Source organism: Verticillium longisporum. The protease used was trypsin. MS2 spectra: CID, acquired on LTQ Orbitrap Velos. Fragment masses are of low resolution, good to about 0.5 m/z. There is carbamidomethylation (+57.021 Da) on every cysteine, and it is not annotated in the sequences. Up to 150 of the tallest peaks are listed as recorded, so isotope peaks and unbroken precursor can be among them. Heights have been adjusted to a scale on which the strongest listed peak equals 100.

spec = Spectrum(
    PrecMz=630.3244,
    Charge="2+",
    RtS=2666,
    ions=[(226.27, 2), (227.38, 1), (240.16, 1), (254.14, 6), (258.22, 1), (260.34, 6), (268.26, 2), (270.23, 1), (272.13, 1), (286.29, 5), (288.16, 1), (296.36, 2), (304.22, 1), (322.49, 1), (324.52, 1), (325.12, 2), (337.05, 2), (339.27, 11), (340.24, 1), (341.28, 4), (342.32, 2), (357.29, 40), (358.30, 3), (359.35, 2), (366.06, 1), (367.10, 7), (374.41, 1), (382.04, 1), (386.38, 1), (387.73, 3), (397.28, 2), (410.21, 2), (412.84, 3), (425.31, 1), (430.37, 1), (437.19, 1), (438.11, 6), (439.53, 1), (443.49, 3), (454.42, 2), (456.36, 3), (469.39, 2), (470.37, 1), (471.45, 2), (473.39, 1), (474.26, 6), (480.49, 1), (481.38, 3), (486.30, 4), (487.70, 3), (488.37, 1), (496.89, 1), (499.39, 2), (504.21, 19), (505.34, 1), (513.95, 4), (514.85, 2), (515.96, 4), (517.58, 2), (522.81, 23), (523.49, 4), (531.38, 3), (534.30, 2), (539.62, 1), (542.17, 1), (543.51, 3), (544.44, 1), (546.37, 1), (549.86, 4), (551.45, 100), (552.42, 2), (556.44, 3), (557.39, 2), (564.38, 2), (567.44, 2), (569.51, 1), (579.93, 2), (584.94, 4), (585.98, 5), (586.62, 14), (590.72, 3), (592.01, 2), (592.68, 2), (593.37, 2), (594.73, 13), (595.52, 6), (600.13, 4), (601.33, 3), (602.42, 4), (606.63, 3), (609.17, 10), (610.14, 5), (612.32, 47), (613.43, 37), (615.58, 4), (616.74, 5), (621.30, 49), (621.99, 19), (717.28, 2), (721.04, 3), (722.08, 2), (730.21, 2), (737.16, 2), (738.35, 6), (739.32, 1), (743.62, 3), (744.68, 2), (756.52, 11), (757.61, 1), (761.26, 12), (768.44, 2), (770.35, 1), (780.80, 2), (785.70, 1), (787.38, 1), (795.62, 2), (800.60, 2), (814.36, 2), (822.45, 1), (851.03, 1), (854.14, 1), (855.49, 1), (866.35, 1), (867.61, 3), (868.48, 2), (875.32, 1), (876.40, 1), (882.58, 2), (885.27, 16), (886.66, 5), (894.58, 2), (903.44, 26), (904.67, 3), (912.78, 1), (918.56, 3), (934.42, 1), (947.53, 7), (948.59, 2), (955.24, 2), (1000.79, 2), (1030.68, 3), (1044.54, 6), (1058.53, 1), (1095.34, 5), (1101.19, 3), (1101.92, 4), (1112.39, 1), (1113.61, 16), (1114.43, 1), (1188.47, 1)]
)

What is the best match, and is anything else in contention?
ASGPWQEFPLK
Reliability: secure, 99%
Other candidates: nothing close

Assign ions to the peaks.
260.34  y2
339.27  y3-H2O
357.29  y3
358.30  y3 isotope
486.30  y4-H2O
499.39  b5
504.21  y4
505.34  y4 isotope
522.81  y8^2+
551.45  y9^2+
594.73  y10^2+
609.17  b6-H2O
621.30  precursor-H2O^2+
738.35  b7-H2O
756.52  b7
757.61  b7 isotope
761.26  y6
885.27  b8-H2O
903.44  b8
947.53  y7
948.59  y7 isotope
1044.54  y8
1113.61  b10
1114.43  b10 isotope

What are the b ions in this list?
b5, b7, b8 and b10.